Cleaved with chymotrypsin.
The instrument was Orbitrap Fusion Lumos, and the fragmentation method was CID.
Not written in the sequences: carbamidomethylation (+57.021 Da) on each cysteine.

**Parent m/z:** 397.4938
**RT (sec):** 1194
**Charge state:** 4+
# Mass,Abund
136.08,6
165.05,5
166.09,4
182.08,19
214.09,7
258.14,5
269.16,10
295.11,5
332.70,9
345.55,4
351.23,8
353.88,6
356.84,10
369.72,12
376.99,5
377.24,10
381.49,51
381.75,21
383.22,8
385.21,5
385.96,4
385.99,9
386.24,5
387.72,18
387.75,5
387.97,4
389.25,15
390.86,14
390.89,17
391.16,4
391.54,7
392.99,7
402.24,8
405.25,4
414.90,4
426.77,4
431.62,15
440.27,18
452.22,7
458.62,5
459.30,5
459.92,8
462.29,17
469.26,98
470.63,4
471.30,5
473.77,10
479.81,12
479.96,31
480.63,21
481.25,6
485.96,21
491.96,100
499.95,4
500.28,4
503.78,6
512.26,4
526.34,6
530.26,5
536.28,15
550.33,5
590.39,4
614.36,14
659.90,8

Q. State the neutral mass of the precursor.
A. 1585.946 Da, found by subtracting 1.00728 from the m/z and multiplying the difference by 4.

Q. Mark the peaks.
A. y2 (269.16), y6 2+ (377.24), y7 2+ (426.77), y8 2+ (462.29), y9 2+ (526.34), y9 3+ (351.23), y10 2+ (590.39), y11 3+ (431.62), y12 3+ (480.63), b2 (295.11), b4 (536.28), b5 2+ (332.70), b11 2+ (659.90), b11 3+ (440.27), b12 3+ (485.96), precursor-CH4SO 4+ (381.49), precursor-H2O 4+ (392.99), internal AVS (258.14), precursor-CH4SO 4+ M+1 (381.75)

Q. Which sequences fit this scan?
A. FM(+15.99)IKKAVSIRKHL
Certainty: near certain

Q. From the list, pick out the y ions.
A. y2, y6, y7, y8, y9, y10, y11 and y12.